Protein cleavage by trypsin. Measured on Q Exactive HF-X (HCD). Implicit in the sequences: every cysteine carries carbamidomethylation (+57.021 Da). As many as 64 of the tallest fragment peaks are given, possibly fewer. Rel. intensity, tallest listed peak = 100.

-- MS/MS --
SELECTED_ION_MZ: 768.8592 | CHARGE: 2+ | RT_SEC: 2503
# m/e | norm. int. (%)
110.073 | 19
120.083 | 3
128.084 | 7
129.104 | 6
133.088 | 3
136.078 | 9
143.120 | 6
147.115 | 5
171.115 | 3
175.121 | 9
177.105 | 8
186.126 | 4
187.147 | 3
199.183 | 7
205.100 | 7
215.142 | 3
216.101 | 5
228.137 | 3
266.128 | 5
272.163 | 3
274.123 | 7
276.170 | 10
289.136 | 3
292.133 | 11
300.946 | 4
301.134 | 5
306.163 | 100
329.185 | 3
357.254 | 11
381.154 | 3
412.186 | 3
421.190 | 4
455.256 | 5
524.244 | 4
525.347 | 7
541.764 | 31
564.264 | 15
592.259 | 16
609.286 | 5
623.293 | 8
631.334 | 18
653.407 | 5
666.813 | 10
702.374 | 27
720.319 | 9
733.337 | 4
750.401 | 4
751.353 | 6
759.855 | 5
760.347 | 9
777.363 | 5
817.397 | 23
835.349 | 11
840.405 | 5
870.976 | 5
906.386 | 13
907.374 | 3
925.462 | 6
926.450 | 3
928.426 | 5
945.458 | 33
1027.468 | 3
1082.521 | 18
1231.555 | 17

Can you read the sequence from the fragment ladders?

Neutral precursor mass: 1535.704 Da, from m/z 768.8592 at charge 2+.

y ions, from the C-terminus, starting at water plus a proton (19.018):
y1 175.121: +156.103 = R
y2 306.163: +131.042 = M
y3 421.190: +115.027 = D
y5 631.334: +210.144 = a gap (could be L/I + P, in either order)
y6 702.374: +71.040 = A
y7 817.397: +115.023 = D
y8 945.458: +128.061 = Q
y9 1082.521: +137.063 = H
Taking the last y ion from MH+ leaves 454.19 = an unassigned stretch

The b-ion series, read from the N-terminus, with a start of 1.007 (one proton):
b2 205.100: +204.093 = a gap (could be F + G, in either order)
b3 292.133: +87.033 = S
b5 592.259: +300.126 = a gap (could be H + Y, or N + W, in either order)
b6 720.319: +128.060 = Q
b7 835.349: +115.030 = D
b8 906.386: +71.037 = A
b? 1231.555: +325.169 = an unassigned stretch
Final b -> MH+ less water: 287.15 = a gap (could be M + R, or T + W, in either order)

Given the precursor mass, the b ion at 292.133 and the y ion at 1082.521 break bonds that are 163.06 apart: Y

The steps fix {204.093}SYHQDA{210.144}DMR, where a mass stands for residues that they leave open.

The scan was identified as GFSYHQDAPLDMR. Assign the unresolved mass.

204.093: GF, 204.090 by calculation
210.144: PL, 210.137 by calculation
The peptide's calculated mass is 1535.683 Da.

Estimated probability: 0.99
Fragment ions: immonium H = 110.073 | immonium F = 120.083 | immonium Y = 136.078 | y1 = 175.121 | a2 = 177.105 | b2 = 205.100 | int(HQ) = 266.128 | b3-H2O = 274.123 | y2-NH3 = 289.136 | b3 = 292.133 | int(YH) = 301.134 | y2 = 306.163 | int(HQD) = 381.154 | int(QDAP) = 412.186 | y3 = 421.190 | y9(2+) = 541.764 | a5 = 564.264 | b5 = 592.259 | y10(2+) = 623.293 | y5 = 631.334 | y11(2+) = 666.813 | y6 = 702.374 | b6 = 720.319 | precursor-H2O(2+) = 759.855 | precursor-NH3(2+) = 760.347 | y7 = 817.397 | b7 = 835.349 | b8 = 906.386 | y8-NH3 = 928.426 | y8 = 945.458 | y9 = 1082.521 | b11 = 1231.555